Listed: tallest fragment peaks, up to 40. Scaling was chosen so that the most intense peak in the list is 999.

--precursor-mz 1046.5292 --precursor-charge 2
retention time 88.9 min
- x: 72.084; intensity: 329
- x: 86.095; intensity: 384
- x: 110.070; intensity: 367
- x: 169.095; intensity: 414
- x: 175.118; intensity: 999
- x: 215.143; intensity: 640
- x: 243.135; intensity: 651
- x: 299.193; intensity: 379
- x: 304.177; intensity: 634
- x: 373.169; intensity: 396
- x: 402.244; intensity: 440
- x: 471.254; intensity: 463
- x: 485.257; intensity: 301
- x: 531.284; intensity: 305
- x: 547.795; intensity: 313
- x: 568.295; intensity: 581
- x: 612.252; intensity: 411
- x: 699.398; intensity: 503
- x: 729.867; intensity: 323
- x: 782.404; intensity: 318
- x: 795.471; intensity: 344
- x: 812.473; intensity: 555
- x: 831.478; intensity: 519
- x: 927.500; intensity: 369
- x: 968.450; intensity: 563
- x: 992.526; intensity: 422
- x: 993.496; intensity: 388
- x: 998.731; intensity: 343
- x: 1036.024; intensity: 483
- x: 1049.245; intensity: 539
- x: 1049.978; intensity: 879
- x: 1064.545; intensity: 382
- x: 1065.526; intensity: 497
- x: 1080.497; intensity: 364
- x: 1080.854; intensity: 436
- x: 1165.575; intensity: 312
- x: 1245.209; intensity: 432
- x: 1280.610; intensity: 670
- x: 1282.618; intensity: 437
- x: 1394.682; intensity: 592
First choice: ELLTEILDTADSFLEVGAR
Confidence: probable, 90%
Elemental formula: C92H150N22O33; Theoretical neutral mass: 2091.0736 Da; Precursor error: -14.2 ppm; Matched intensity: 40%; Backbone bonds with an ion: 9 of 18; Protein: Aspartate carbamoyltransferase catalytic subunit (pyrB, Q88D30); Species: Pseudomonas putida; Residues whose order the peaks leave open: E1-L2, L3-I6, D11-L14, V16-A18
Matched peaks:
72.084 imm(V)
86.095 imm(L/I)
175.118 y1
215.143 a2
243.135 b2
402.244 y4
531.284 y5
568.295 b5-H2O
699.398 b6
812.473 b7
927.500 b8
993.496 y9
1064.545 y10
1165.575 y11
1280.610 y12

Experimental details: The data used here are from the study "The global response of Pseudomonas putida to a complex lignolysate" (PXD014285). Sampled organism(s): Pseudomonas putida KT2440. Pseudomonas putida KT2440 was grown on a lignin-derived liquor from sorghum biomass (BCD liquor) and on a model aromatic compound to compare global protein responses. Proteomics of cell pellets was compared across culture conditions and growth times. Conditions of this sample: strain: KT2440; material: cell pellet; time: 10 hours. Protease: trypsin. The peptides were measured on 6550 iFunnel Q-TOF LC/MS.